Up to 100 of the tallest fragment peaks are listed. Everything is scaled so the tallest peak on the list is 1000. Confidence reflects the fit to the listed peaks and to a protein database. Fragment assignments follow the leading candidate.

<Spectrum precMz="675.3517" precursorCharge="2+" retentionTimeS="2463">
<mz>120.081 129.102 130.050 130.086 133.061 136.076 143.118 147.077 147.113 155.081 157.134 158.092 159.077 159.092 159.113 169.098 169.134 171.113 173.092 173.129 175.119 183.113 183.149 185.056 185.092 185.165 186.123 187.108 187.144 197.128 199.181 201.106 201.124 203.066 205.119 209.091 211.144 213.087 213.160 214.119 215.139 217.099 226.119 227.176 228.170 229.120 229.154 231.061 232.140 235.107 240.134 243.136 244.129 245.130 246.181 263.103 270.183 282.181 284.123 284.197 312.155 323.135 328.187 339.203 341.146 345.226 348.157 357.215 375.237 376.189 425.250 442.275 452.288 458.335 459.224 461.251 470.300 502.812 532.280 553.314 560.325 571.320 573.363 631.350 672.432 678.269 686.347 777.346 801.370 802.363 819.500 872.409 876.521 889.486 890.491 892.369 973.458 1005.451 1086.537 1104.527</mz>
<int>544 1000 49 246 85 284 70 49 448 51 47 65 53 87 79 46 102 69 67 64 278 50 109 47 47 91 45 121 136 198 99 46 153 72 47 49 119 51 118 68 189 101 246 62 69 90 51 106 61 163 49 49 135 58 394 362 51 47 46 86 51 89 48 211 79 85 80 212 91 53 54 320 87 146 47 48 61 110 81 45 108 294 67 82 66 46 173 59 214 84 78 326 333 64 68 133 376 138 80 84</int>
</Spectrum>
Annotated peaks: 147.113 is y1 +K | 246.181 is y2 +V | 458.335 is y4 +LV | 573.363 is y5 +D | 672.432 is y6 +V | 819.500 is y7 +F | 876.521 is y8 +G | 502.812 is y9 2+ +K | 560.325 is y10 2+ +D | 231.061 is b2 +DD | 678.269 is b6 | 777.346 is b7 +V | 892.369 is b8 +D | 1005.451 is b9 +L | 1104.527 is b10 +V | 129.102 is y1-H2O | 130.086 is y1-NH3 | 228.170 is y2-H2O | 229.154 is y2-NH3 | 203.066 is a2 | 328.187 is VDL internal | 120.081 is F immonium
Proposed sequence: DDDKGFVDLVVK [confident]
Chemical formula: C60H96N14O21
Monoisotopic mass: 1348.6874 Da
Mass error: +1.0 ppm
Bonds covered: 10 of 11
Protein match: NADH-cytochrome b5 reductase 3 (Cyb5r3, Q9DCN2)
Cleavage: one end was not made by the enzyme
Residues whose order the peaks leave open: none

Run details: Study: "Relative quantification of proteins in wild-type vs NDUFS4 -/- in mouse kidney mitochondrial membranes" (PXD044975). The material is from Mus musculus. Experimental condition: material: kidney mitochondrial membranes; genotype: Ndufs4 knockout (-/-); health: Leigh syndrome model; time: age 4-5 weeks. The protease used was trypsin. Setup: Q Exactive HF, HCD.